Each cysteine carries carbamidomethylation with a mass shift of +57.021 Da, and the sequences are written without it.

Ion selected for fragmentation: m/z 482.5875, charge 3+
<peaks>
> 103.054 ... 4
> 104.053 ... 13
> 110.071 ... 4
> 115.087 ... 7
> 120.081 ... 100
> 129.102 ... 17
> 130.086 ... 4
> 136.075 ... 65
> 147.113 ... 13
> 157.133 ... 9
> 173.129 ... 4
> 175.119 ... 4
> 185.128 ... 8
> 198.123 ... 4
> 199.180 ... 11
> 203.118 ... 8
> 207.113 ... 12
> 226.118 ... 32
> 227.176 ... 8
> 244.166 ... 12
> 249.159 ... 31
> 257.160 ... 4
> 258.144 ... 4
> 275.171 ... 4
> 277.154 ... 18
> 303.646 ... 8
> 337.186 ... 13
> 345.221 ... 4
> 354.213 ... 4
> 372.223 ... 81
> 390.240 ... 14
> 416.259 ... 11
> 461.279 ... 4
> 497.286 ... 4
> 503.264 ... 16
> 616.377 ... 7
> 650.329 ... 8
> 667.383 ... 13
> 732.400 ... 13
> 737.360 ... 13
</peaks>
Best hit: YLLAFTSFMPQK, secure
Modifications: none
Molecular formula: C70H104N14O17S
Matched intensity: 79%
Bond coverage: 9 of 11
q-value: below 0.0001
Protein match: Peptide ABC transporter substrate-binding protein (IGS65_006550, A0AAX1K1D8)
Residues: 183-194
Organism: Streptococcus mutans
Marked peaks:
mz,ion
104.05,imm M
120.08,imm F
129.10,y1-18
130.09,y1-17
136.08,imm Y
147.11,y1
157.13,internal-LA-28
185.13,internal-LA
198.12,internal-PQ-28
199.18,internal-LL-28
226.12,internal-PQ
227.18,internal-LL
249.16,a2
257.16,y2-18
258.14,y2-17
275.17,y2
277.15,b2
354.21,y3-18
372.22,y3
390.24,b3
461.28,b4
503.26,y4
650.33,y5
737.36,y6

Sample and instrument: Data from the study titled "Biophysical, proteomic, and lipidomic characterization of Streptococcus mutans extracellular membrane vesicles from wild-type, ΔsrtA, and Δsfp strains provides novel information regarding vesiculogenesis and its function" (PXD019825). The biological material was derived from Streptococcus mutans serotype C. Recorded for this sample: material: cytoplasmic membrane; medium: Terleckyj defined medium; genotype: srtA deletion. The protein sample was treated with trypsin for digestion. Instrument of acquisition: Q Exactive HF.